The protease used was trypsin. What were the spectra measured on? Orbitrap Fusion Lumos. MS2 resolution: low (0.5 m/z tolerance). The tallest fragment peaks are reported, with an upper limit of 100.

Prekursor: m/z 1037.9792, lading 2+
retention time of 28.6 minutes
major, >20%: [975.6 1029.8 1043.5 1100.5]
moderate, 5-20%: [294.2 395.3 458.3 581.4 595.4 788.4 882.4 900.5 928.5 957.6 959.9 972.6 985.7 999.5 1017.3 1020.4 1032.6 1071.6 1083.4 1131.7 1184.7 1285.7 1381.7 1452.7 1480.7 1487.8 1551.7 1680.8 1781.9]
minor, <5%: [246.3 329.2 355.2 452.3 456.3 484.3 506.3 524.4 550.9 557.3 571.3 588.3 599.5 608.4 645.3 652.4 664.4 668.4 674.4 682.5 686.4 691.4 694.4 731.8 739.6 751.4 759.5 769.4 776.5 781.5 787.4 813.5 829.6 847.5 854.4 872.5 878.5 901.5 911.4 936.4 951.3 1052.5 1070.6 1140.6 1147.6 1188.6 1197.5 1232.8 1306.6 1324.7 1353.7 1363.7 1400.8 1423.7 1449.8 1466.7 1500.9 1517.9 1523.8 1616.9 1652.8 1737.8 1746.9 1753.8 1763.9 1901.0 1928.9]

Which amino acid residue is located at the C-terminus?
Lysine (K).

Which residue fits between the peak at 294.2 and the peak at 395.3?
The difference is 101.1, which corresponds to threonine (T), residue mass 101.0.

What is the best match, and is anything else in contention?
RGDVC[Carbamidomethyl]GPADD[Carbamidomethyl]PPSVAETFK
Confidence: probable, 90%
Competing matches: none

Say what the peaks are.
294.2,y2
395.3,y3
524.4,y4
595.4,y5
694.4,y6
781.5,y7
878.5,y8
975.6,y9
1147.6,y10
1487.8,y14
1746.9,y16
329.2,b3
588.3,b5
645.3,b6
813.5,b8
928.5,b9
1100.5,b10
1197.5,b11
1381.7,b13
1480.7,b14
1551.7,b15
1680.8,b16
1781.9,b17
1928.9,b18
506.3,y4-H2O
957.6,y9-H2O
571.3,b5-NH3
911.4,b9-NH3
1083.4,b10-NH3
1363.7,b13-H2O
1763.9,b17-H2O
900.5,a9
1353.7,a13
1452.7,a14
1523.8,a15
1652.8,a16
1753.8,a17